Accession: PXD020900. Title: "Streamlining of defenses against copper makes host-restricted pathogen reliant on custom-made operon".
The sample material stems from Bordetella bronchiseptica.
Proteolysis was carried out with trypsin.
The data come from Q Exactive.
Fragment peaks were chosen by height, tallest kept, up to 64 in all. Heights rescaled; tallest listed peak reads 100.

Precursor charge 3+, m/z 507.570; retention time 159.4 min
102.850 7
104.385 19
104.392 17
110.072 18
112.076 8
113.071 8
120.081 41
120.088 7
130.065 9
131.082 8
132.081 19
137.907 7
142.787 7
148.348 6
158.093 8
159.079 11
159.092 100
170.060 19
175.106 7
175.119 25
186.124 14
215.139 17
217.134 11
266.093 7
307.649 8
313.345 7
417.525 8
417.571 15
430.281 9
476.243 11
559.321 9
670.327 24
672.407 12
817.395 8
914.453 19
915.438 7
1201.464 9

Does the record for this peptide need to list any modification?
No modifications to list.

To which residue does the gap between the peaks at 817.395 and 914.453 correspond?
Difference 97.058, in line with proline (P) (residue mass 97.053).

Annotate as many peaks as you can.
159.092 -> imm W, 120.081 -> imm F, 175.119 -> y(1), 670.327 -> y(6), 914.453 -> y(8), 110.072 -> imm H, 159.079 -> b(2), 476.243 -> y(4), 158.093 -> y(1)-NH3, 817.395 -> y(7), 131.082 -> a(2)

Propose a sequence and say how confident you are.
GTWFDPFGHTAER, probability 99%